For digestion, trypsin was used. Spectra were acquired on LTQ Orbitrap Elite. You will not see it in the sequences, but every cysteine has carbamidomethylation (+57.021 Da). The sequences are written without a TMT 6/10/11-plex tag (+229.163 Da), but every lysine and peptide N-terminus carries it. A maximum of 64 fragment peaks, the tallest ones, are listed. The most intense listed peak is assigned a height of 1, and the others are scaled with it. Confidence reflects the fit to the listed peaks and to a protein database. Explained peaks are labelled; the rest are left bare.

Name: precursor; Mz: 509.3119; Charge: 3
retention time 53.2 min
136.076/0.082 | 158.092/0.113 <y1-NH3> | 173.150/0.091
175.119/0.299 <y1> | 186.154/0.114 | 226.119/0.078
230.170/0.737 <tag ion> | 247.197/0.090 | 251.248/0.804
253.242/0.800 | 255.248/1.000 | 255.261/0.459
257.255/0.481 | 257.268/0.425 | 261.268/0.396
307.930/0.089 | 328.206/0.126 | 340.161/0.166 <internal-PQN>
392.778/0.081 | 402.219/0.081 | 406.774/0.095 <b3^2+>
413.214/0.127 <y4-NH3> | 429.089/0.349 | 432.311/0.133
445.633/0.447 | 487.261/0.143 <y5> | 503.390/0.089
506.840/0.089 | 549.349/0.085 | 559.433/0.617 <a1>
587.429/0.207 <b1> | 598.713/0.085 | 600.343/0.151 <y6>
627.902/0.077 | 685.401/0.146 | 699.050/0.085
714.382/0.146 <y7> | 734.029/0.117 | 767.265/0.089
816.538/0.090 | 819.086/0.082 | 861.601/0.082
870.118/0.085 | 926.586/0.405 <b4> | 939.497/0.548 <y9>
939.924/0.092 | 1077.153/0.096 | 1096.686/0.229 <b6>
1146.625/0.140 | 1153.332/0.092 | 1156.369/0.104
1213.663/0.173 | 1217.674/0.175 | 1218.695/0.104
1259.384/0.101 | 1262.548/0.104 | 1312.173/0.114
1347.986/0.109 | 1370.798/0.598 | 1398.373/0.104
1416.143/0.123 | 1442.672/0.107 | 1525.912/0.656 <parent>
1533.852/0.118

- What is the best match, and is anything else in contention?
  KPQNLGPSAR (very high)

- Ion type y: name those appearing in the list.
  y1, y5, y6, y7 and y9.

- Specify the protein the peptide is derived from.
  Arginine--tRNA ligase, cytoplasmic (A0A3Q2DE16), residues 31 to 40.